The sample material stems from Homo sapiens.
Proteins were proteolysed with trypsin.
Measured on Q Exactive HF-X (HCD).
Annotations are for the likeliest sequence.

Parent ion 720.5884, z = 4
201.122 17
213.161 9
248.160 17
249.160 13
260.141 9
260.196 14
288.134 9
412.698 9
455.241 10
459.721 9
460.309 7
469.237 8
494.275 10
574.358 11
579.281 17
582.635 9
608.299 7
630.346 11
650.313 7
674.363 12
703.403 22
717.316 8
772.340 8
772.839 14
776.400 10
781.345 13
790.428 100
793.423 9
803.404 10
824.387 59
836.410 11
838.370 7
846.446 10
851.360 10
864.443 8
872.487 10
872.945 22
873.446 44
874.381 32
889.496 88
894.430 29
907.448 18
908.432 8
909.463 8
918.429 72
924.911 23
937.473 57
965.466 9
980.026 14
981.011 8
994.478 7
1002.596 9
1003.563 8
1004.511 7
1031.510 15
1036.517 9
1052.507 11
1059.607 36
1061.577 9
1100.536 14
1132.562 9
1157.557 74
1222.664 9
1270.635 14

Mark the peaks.
y2+ +TK at 248.160, y5+ +SWE at 650.313, y7+ +PF at 894.430, y8+ +A at 965.466, y9+ +S at 1052.507, y12++ +DEH at 717.316, y13++ +Q at 781.345, y14++ +W at 874.381, y15++ +T at 924.911, b6+ at 674.363, b7+ +E at 803.404, b8+ +D at 918.429, b8++ at 459.721, b9+ +L at 1031.510, b10+ +T at 1132.562, y13-H2O++ at 772.340, b13-NH3++ at 772.839

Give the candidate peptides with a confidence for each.
VVRFGDEDLTWQDEHSAPFSWETK (0.99)
Probable co-eluting peptide: VGSHITGGDIYGIVSENSLIK, 3+, precursor 720.38. Ions: y2+ at 260.196, y4+ at 460.309, y5+ at 574.358, y7+ at 790.428, b9+ at 824.387, y8+ at 889.496, b10+ at 937.473, y10+ at 1059.607, b11+ at 1100.536, b12+ at 1157.557, y11+ at 1222.664, b13+ at 1270.635